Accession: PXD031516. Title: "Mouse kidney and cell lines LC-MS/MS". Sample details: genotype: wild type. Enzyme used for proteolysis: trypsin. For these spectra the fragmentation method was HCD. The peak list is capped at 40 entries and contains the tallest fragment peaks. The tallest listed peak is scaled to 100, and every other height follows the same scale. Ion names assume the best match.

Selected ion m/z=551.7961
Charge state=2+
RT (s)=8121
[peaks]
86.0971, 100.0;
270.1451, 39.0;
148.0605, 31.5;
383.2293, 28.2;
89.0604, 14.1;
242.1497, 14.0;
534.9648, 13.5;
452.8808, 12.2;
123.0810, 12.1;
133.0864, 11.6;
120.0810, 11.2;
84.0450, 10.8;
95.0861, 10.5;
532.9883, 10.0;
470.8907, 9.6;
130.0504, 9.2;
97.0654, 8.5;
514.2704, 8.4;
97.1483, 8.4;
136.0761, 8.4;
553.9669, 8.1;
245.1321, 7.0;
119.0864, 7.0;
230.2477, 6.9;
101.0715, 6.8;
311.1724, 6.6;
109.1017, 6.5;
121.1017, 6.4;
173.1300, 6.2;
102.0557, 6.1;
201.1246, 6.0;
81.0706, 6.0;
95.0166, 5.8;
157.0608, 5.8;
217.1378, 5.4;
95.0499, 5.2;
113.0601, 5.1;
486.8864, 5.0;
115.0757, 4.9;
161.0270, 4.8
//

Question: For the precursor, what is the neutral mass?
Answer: By the relation M = (m/z − 1.00728) × 2, M is 1101.578 Da.

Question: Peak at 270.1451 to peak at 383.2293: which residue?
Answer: Taking the difference yields 113.0842, in agreement with leucine or isoleucine (L/I), residue mass 113.0841.

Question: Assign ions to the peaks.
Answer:
| m/z | ion |
|---|---|
| 148.0605 | y1 |
| 157.0608 | b1 |
| 270.1451 | b2 |
| 383.2293 | b3 |
| 514.2704 | b4 |
| 130.0504 | y1-H2O |
| 242.1497 | a2 |
| 173.1300 | internal SL-CO |
| 201.1246 | internal SL |
| 217.1378 | internal LM-CO |
| 245.1321 | internal LM |
| 84.0450 | imm(E-H2O) |
| 86.0971 | imm(L/I) |
| 101.0715 | imm(Q) |
| 102.0557 | imm(E) |

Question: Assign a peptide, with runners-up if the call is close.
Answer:
  [Formyl]-QLLMLQSLE | high, 90%

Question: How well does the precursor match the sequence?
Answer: Computed m/z 551.7943, giving +3.3 ppm error.